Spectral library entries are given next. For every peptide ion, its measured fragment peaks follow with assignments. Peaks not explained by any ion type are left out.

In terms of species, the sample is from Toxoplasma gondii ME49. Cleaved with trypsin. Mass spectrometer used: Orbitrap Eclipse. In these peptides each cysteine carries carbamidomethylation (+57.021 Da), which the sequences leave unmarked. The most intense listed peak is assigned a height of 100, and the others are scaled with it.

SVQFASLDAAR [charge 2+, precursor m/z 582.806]
86.096 21 immonium L/I
101.071 19 immonium Q
120.081 100 immonium F
159.113 50 a2
187.107 22 b2
315.167 17 b3
317.194 15 y3
432.222 14 y4
480.749 28 y9-H2O(2+)
632.337 39 y6
703.375 44 y7
850.445 70 y8
978.497 26 y9
Estimated probability: 99%

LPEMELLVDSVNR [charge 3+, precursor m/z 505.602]
175.118 16 y1
203.065 3 DS internal
211.143 3 b2
215.102 5 VD internal
227.102 10 PE internal
261.090 5 EM internal
272.134 10 y2-NH3
289.161 10 y2
340.186 6 b3
358.143 10 PEM internal
374.175 6 MEL internal
388.230 14 y3
471.227 4 b4
475.262 61 y4
487.185 17 PEME internal
487.258 3 MELL internal
572.277 18 y5-H2O
590.289 100 y5
600.270 35 b5
671.341 4 y6-H2O
685.361 17 a6
689.358 32 y6
695.346 5 b6-H2O
713.354 43 b6
798.442 6 a7
826.440 13 b7
Estimated probability: 99%

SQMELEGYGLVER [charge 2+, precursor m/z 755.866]
175.119 21 y1
188.099 14 a2
199.072 14 b2-NH3
216.098 100 b2
347.138 23 b3
573.332 26 y5
793.420 66 y7
922.465 57 y8
1035.552 47 y9
1164.599 22 y10
1295.654 19 y11
Estimated probability: 99%

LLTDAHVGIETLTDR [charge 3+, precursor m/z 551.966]
110.071 11 immonium H
175.119 14 y1
199.180 57 a2
209.104 7 AH internal
209.140 4 HV-CO internal
227.175 15 b2
237.135 4 HV internal
308.172 4 AHV internal
324.130 4 DAH internal
391.194 10 y3
425.178 27 TDAH internal
504.278 8 y4
570.805 21 y10(2+)
605.326 18 y5
606.324 20 y11(2+)
663.836 5 y12(2+)
705.355 8 y13-H2O(2+)
714.360 61 y13(2+)
716.357 3 y6-H2O
734.368 22 y6
761.895 7 y14-H2O(2+)
770.902 21 y14(2+)
847.452 9 y7
886.466 4 y8-H2O
904.472 100 y8
1003.539 48 y9
1140.598 6 y10
Estimated probability: 99%